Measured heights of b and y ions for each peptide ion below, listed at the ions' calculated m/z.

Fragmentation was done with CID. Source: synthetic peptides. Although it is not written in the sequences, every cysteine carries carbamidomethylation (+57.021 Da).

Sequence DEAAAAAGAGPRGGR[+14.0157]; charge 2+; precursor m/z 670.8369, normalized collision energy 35
pk 245.0768 3 = b2, pk 303.1775 1 = y3, pk 316.1139 5 = b3, pk 342.6986 2 = y7++, pk 371.2094 2 = y8++
pk 387.1510 3 = b4, pk 406.7279 2 = y9++, pk 442.2465 2 = y10++, pk 458.1881 2 = b5, pk 477.7650 2 = y11++
pk 513.2836 3 = y12++, pk 529.2253 2 = b6, pk 548.8021 33 = y13++, pk 556.3314 2 = y5, pk 600.2624 1 = b7
pk 613.3528 100 = y6, pk 657.2839 1 = b8, pk 728.3210 1 = b9, pk 741.4114 3 = y8, pk 812.4485 2 = y9
pk 883.4857 2 = y10, pk 954.5228 1 = y11, pk 1038.4963 2 = b12, pk 1152.5392 3 = b14

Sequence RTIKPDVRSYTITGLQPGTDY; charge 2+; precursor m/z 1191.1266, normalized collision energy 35
pk 499.3351 1 = b4, pk 552.2300 3 = y5, pk 711.4148 35 = b6, pk 810.4832 1 = b7, pk 850.3941 2 = y8
pk 851.4860 2 = b15++, pk 915.5153 8 = b16++, pk 966.5844 2 = b8, pk 992.5524 6 = b18++, pk 1043.0762 1 = b19++
pk 1100.5897 100 = b20++, pk 1571.7700 2 = y14, pk 1670.8384 37 = y15, pk 1701.9646 1 = b15, pk 1882.9181 2 = y17

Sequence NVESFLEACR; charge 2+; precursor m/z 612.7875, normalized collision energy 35
pk 175.1190 1 = y1, pk 214.1186 28 = b2, pk 324.6603 3 = y5++, pk 335.1496 23 = y2, pk 343.1612 20 = b3
pk 406.1867 47 = y3, pk 430.1932 13 = b4, pk 506.2318 9 = y8++, pk 535.2293 72 = y4, pk 555.7661 10 = y9++
pk 577.2617 16 = b5, pk 648.3134 63 = y5, pk 690.3457 28 = b6, pk 795.3818 28 = y6, pk 819.3883 17 = b7
pk 882.4138 58 = y7, pk 890.4254 11 = b8, pk 1011.4564 100 = y8, pk 1050.4561 6 = b9

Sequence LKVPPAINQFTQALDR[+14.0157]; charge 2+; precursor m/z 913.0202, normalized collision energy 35
pk 341.2547 1 = b3, pk 694.3701 2 = y12++, pk 742.8964 100 = y13++, pk 792.4307 9 = y14++, pk 856.4781 3 = y15++
pk 864.4574 2 = y7, pk 1106.5588 4 = y9, pk 1219.6429 1 = y10, pk 1387.7328 4 = y12, pk 1484.7856 10 = y13
pk 1636.9058 2 = b15

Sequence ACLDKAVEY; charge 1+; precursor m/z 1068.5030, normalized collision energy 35
pk 345.1591 3 = b3, pk 410.1922 3 = y3, pk 460.1860 12 = b4, pk 588.2810 17 = b5, pk 609.3243 11 = y5
pk 659.3181 52 = b6, pk 724.3512 6 = y6, pk 758.3865 100 = b7, pk 837.4352 5 = y7, pk 887.4291 92 = b8

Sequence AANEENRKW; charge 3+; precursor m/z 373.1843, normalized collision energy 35
pk 143.0815 6 = b2, pk 302.1717 2 = y4++, pk 366.6930 3 = y5++, pk 431.2143 5 = y6++, pk 488.2358 100 = y7++
pk 515.2096 3 = b5, pk 523.7543 22 = y8++

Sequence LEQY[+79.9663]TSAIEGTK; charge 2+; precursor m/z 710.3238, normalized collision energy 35
pk 243.1339 5 = b2, pk 248.1605 1 = y2, pk 305.1819 11 = y3, pk 371.1925 5 = b3, pk 434.2245 29 = y4
pk 525.2312 2 = y9++, pk 547.3086 17 = y5, pk 589.2605 100 = y10++, pk 614.2222 19 = b4, pk 618.3457 14 = y6
pk 653.7817 10 = y11++, pk 705.3777 6 = y7, pk 802.3019 3 = b6, pk 806.4254 31 = y8, pk 873.3390 6 = b7
pk 986.4230 12 = b8, pk 1049.4551 29 = y9, pk 1115.4657 7 = b9, pk 1177.5137 11 = y10, pk 1273.5348 2 = b11

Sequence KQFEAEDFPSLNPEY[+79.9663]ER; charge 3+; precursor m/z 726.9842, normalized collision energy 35
pk 257.1608 1 = b2, pk 304.1616 3 = y2, pk 387.1469 50 = y5++, pk 404.2292 2 = b3, pk 424.6929 2 = b7++
pk 444.1684 12 = y6++, pk 498.2271 5 = b8++, pk 500.7104 5 = y7++, pk 533.2719 5 = b4, pk 544.2264 2 = y8++
pk 547.1912 19 = y3, pk 590.2695 4 = b10++, pk 592.7528 55 = y9++, pk 604.3090 5 = b5, pk 646.8115 30 = b11++
pk 666.2870 14 = y10++, pk 676.2338 7 = y4, pk 703.8329 100 = b12++, pk 733.3515 3 = b6, pk 773.2866 100 = y5
pk 788.3218 3 = y12++, pk 816.8807 1 = b14++, pk 823.8403 4 = y13++, pk 848.3785 14 = b7, pk 887.3295 49 = y6
pk 888.3616 21 = y14++, pk 938.3955 5 = b15++, pk 961.8959 2 = y15++, pk 995.4469 42 = b8, pk 1000.4136 4 = y7
pk 1002.9168 3 = b16++, pk 1025.9252 2 = y16++, pk 1087.4456 4 = y8, pk 1179.5317 5 = b10, pk 1184.4983 7 = y9
pk 1292.6157 5 = b11, pk 1406.6587 10 = b12

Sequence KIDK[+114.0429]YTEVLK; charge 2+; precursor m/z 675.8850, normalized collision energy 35
pk 242.1863 13 = b2, pk 260.1969 34 = y2, pk 295.1814 2 = y5++, pk 357.2133 32 = b3, pk 359.2653 30 = y3
pk 376.7131 3 = y6++, pk 432.2347 4 = b6++, pk 488.3079 17 = y4, pk 496.7560 12 = b7++, pk 497.7820 9 = y7++
pk 546.2902 19 = b8++, pk 555.2955 12 = y8++, pk 589.3555 56 = y5, pk 599.3511 19 = b4, pk 602.8323 15 = b9++
pk 611.8375 55 = y9++, pk 752.4189 47 = y6, pk 762.4145 26 = b5, pk 863.4622 19 = b6, pk 992.5048 50 = b7
pk 994.5568 79 = y7, pk 1091.5731 92 = b8, pk 1109.5837 96 = y8, pk 1204.6572 100 = b9, pk 1222.6677 60 = y9

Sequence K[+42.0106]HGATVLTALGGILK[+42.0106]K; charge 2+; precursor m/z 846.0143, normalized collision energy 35
pk 308.1717 42 = b2, pk 317.2183 15 = y2, pk 365.1932 10 = b3, pk 421.2789 1 = y8++, pk 430.3024 18 = y3
pk 436.2303 12 = b4, pk 461.2613 1 = b9++, pk 517.8033 3 = b10++, pk 528.3448 2 = y10++, pk 537.2780 7 = b5
pk 543.3865 7 = y4, pk 546.3140 1 = b11++, pk 574.8248 5 = b12++, pk 577.8790 2 = y11++, pk 600.4079 15 = y5
pk 631.3668 2 = b13++, pk 636.3464 31 = b6, pk 657.4294 45 = y6, pk 663.9214 2 = y13++, pk 687.9088 4 = b14++
pk 692.4321 1 = y14++, pk 749.4304 32 = b7, pk 760.9616 17 = y15++, pk 770.5134 29 = y7, pk 772.9616 16 = b15++
pk 850.4781 2 = b8, pk 921.5153 22 = b9, pk 942.5983 45 = y9, pk 1034.5994 36 = b10, pk 1055.6823 59 = y10
pk 1091.6207 13 = b11, pk 1148.6422 8 = b12, pk 1154.7507 26 = y11, pk 1255.7983 34 = y12, pk 1261.7263 27 = b13
pk 1326.8356 10 = y13, pk 1374.8103 23 = b14, pk 1383.8569 100 = y14, pk 1544.9159 12 = b15

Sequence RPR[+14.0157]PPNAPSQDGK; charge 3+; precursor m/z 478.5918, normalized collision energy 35
pk 204.1343 15 = y2, pk 319.1612 2 = y3, pk 366.7168 3 = b6++, pk 402.2354 3 = b7++, pk 457.2223 2 = y9++
pk 494.2778 3 = b9++, pk 558.3071 8 = b10++, pk 615.8206 100 = b11++, pk 631.3046 2 = y6, pk 644.3312 14 = b12++
pk 702.3417 1 = y7

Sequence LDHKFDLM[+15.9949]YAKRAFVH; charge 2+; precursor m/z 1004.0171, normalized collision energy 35
pk 366.1772 2 = b3, pk 494.2722 4 = b4, pk 629.3518 11 = y5, pk 641.3406 4 = b5, pk 756.3675 16 = b6
pk 757.4468 9 = y6, pk 821.4321 13 = y13++, pk 828.4839 4 = y7, pk 869.4516 4 = b7, pk 876.9481 13 = b14++
pk 889.9616 100 = y14++, pk 926.4824 91 = b15++, pk 947.4750 2 = y15++, pk 991.5472 4 = y8, pk 1138.5826 4 = y9
pk 1251.6666 20 = y10, pk 1366.6936 4 = y11, pk 1378.6824 7 = b11, pk 1513.7621 9 = y12, pk 1851.9574 2 = b15

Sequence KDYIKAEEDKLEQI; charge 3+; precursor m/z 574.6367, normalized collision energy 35
pk 244.1292 4 = b2, pk 260.1605 3 = y2, pk 373.2082 1 = y6++, pk 389.2031 2 = y3, pk 407.1925 2 = b3
pk 424.7292 3 = b7++, pk 489.2505 28 = b8++, pk 502.2871 3 = y4, pk 520.2766 12 = b4, pk 537.7693 18 = y9++
pk 546.7640 6 = b9++, pk 601.8168 7 = y10++, pk 610.8115 6 = b10++, pk 630.3821 3 = y5, pk 648.3715 6 = b5
pk 658.3588 11 = y11++, pk 667.3535 12 = b11++, pk 719.4086 2 = b6, pk 731.8748 17 = b12++, pk 739.8905 23 = y12++
pk 745.4091 7 = y6, pk 795.9041 14 = b13++, pk 797.4039 100 = y13++, pk 874.4517 6 = y7, pk 977.4938 19 = b8
pk 1003.4942 3 = y8, pk 1074.5314 4 = y9, pk 1092.5208 2 = b9

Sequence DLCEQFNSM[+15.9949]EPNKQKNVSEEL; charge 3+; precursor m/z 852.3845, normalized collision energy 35
pk 389.1489 15 = b3, pk 390.1871 3 = y3, pk 477.2191 5 = y4, pk 518.1915 10 = b4, pk 537.7931 4 = y9++
pk 576.2875 3 = y5, pk 594.8146 3 = y10++, pk 643.3409 22 = y11++, pk 646.2501 12 = b5, pk 690.3304 4 = y6
pk 707.8622 11 = y12++, pk 781.3799 5 = y13++, pk 793.3185 22 = b6, pk 805.3347 4 = b13++, pk 818.4254 3 = y7
pk 824.8960 27 = y14++, pk 869.3640 5 = b14++, pk 881.9174 40 = y15++, pk 907.3615 7 = b7, pk 933.4114 5 = b15++
pk 946.4840 14 = y8, pk 955.4517 77 = y16++, pk 990.4329 5 = b16++, pk 994.3935 4 = b8, pk 1019.4810 55 = y17++
pk 1039.9672 51 = b17++, pk 1074.5790 12 = y9, pk 1084.0022 100 = y18++, pk 1141.4288 4 = b9, pk 1148.0044 55 = b19++
pk 1164.0176 73 = y19++, pk 1212.5258 38 = b20++, pk 1270.4714 7 = b10, pk 1481.5671 1 = b12